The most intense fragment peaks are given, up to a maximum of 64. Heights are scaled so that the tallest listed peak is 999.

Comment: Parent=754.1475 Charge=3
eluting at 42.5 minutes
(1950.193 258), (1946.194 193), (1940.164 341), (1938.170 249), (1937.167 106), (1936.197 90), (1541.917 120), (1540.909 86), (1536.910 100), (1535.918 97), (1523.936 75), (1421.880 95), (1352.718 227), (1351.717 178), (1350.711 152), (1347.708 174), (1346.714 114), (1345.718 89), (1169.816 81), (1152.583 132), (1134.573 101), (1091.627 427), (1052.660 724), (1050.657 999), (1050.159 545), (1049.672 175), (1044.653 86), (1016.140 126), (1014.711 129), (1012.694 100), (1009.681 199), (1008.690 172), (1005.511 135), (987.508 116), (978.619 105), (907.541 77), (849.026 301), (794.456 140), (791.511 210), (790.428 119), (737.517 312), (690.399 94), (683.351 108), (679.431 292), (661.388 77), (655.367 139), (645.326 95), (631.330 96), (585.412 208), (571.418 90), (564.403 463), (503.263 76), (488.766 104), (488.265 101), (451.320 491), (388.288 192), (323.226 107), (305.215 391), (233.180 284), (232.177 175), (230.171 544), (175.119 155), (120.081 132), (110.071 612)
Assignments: 305.215 -> cleaved tag | 451.320 -> y1 | 564.403 -> y2 | 585.412 -> b2^2 | 679.431 -> y3 | 737.517 -> b1 | 791.511 -> b6^2 | 794.456 -> y4 | 849.026 -> b7^2 | 907.541 -> y5 | 1091.627 -> y7 | 1169.816 -> b2 | 1523.936 -> y8
Best match: (tmtpro)-K(tmtpro)K(tmtpro)PSLDDLK(tmtpro)
Reliability: highly likely
PTMs: a TMTpro tag on the N-terminus, a TMTpro tag on K1, a TMTpro tag on K2 and a TMTpro tag on K9
Theoretical neutral mass: 2259.4308 Da
Precursor mass error: -4.5 ppm
Explained intensity: 26%
Bond coverage: 7 of 8
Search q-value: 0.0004
Protein: Probable E3 ubiquitin-protein ligase HERC4 (HERC4, Q5GLZ8)
Organism: Homo sapiens
Measured neutral mass: 2259.421 Da
Order taken from the database: P3-S4

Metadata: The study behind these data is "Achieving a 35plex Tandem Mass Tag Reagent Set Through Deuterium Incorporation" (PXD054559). Source species: Homo sapiens. Conditions of this sample: material: cells. Cleavage enzyme: trypsin. The spectra were recorded with HCD fragmentation.